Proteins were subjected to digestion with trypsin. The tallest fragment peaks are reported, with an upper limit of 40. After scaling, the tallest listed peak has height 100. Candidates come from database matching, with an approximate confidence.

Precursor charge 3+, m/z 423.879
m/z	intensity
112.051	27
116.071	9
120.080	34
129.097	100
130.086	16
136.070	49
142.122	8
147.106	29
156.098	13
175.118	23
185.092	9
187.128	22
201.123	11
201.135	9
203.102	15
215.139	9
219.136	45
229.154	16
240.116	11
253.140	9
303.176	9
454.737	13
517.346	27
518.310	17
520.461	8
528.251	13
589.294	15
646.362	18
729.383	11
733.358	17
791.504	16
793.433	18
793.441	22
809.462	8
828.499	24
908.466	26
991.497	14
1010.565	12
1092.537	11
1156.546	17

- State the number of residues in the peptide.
  The peptide has 10 residues.

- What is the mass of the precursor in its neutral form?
  The value is 1268.615 Da, the product of (m/z − 1.00728) and 3.

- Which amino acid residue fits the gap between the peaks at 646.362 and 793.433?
  The gap amounts to 147.071; the matching residue is phenylalanine (F) at residue mass 147.068.

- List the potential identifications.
  LTM[Oxidation]DFQTNKR (almost certain, 99%)

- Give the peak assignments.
  120.08  immonium F
175.12  y1
215.14  b2
454.74  y7^2
518.31  y4
528.25  y8^2
646.36  y5
793.43  y6
908.47  y7
991.50  y8-64
1156.55  y9

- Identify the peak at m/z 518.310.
  m/z 518.310 = y4; the last 4 residues (TNKR), charge 1+.

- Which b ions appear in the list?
  b2.

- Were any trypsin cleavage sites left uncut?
  It contains 1, located after K9.